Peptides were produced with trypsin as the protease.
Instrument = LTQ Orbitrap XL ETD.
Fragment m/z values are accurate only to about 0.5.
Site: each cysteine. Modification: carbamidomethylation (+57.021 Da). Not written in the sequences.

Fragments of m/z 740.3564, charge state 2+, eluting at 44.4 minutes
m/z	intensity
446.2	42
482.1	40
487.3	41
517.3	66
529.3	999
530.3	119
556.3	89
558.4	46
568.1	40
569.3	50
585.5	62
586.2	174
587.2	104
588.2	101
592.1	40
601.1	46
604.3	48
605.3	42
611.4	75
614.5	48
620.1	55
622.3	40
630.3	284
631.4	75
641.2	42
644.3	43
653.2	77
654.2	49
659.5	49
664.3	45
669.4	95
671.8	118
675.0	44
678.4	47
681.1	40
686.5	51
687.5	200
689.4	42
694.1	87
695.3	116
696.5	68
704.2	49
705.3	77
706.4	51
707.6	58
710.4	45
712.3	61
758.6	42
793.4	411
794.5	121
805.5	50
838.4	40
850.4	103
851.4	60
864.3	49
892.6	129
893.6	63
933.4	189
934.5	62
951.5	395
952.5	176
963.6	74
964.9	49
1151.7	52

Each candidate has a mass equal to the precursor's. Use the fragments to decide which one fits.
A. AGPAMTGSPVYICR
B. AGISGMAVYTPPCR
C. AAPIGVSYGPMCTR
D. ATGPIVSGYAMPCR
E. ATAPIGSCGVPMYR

The answer is B. How many b and y ions match? 7 for A, 15 for B, 3 for C, 2 for D and 3 for E.

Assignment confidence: 99%
Interpreted peaks: y4 = 529.3 | y5 = 630.3 | y6 = 793.4 | y7 = 892.6 | y8 = 963.6 | b6 = 517.3 | b8 = 687.5 | b9 = 850.4 | b10 = 951.5 | b8-H2O = 669.4 | b10-H2O = 933.4 | y4 iso1 = 530.3 | y5 iso1 = 631.4 | y6 iso1 = 794.5 | b9 iso1 = 851.4 | y7 iso1 = 893.6 | b10-H2O iso1 = 934.5 | b10 iso1 = 952.5